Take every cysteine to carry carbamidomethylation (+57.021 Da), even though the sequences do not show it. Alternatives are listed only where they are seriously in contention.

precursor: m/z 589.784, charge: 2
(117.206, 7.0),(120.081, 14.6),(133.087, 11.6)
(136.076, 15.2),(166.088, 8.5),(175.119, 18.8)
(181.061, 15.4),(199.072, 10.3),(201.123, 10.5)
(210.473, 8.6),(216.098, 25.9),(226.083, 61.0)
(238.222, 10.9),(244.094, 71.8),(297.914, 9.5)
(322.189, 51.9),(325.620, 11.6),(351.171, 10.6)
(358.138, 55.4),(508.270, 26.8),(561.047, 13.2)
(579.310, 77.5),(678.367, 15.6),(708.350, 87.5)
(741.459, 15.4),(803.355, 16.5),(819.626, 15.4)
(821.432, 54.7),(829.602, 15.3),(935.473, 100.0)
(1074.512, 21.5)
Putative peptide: NENLQ(deam)AWFR
Estimated confidence: 0.99
Modifications: deamidation on Q5; Molecular formula: C53H75N15O16; Explained intensity: 73%; From protein: WASH complex subunit 5 (WASHC5, Q12768); Position in protein: 469-477; Measured neutral mass: 1177.553 Da
Fragment ions: 935.473 (y7), 708.350 (y5), 579.310 (y4), 244.094 (b2), 226.083 (b2-18), 358.138 (b3), 821.432 (y6), 322.189 (y2), 508.270 (y3), 216.098 (a2), 175.119 (y1), 120.081 (imm(F))

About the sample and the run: Organism: Homo sapiens. The sample was digested using trypsin. For these spectra the fragmentation method was HCD.